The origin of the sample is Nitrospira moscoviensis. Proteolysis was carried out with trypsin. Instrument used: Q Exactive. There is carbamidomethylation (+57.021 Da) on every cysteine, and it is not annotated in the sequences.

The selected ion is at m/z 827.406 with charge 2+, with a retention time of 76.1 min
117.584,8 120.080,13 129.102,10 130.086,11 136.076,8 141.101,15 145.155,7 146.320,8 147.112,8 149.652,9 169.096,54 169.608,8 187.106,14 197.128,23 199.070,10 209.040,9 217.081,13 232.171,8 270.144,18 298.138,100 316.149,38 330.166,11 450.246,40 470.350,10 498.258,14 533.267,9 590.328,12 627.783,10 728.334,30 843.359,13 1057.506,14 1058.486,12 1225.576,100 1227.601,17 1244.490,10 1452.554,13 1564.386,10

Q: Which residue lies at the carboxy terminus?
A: Residue: arginine (R).

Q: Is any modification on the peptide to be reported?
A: No, there is none to report.

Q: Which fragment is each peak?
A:
y4	450.246
y6 +YD	728.334
y7 +D	843.359
y11	1225.576
b2 +VS	187.106
b3 +E	316.149
b2-H2O	169.096
b3-H2O	298.138
int SE-H2O	199.070
int SE	217.081
int PAT	270.144
int SEI	330.166
immonium F	120.080
immonium Y	136.076

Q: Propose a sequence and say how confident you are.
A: VSEIPATIDYDAFGR - firm, 99%

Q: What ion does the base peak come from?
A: m/z 1225.576 is identified as y11, representing the last 11 residues (PATIDYDAFGR), charge 1+.